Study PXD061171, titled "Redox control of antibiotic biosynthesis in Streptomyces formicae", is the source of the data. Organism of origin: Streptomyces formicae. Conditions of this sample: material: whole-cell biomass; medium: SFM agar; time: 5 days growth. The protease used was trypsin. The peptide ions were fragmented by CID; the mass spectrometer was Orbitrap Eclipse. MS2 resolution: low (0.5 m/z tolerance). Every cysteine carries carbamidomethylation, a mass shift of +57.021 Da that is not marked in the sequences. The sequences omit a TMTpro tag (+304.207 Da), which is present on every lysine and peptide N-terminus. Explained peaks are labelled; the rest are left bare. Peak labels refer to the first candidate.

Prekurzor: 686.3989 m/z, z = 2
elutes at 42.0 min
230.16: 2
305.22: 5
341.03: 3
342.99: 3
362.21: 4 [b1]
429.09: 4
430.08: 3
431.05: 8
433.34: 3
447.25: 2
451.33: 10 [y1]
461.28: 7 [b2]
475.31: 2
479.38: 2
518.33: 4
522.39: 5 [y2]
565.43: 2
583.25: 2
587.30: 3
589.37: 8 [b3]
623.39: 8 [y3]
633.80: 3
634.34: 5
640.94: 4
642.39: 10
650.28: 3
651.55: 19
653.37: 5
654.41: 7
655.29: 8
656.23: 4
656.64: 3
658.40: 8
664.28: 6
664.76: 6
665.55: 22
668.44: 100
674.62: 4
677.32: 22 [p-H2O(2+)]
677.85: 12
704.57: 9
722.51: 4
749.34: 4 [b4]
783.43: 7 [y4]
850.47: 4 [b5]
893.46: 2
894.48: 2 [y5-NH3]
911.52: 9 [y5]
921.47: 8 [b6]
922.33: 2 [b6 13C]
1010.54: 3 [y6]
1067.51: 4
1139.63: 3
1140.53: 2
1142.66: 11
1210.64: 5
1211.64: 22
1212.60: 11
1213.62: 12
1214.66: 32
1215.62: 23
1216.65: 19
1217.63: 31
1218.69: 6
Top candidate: GVQCTAK [high, 99%]
Mods: only the fixed ones; Elemental formula: C46[13C]14H104N12[15N]4O17S; Calculated monoisotopic mass: 1370.7837 Da; Error: -0.3 ppm; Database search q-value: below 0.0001; Protein: DUF3830 domain-containing protein (KY5_2971c, A0A291Q8F8); Taxon: Streptomyces formicae; Observed mass: 1370.783 Da; Order not shown by the fragments: none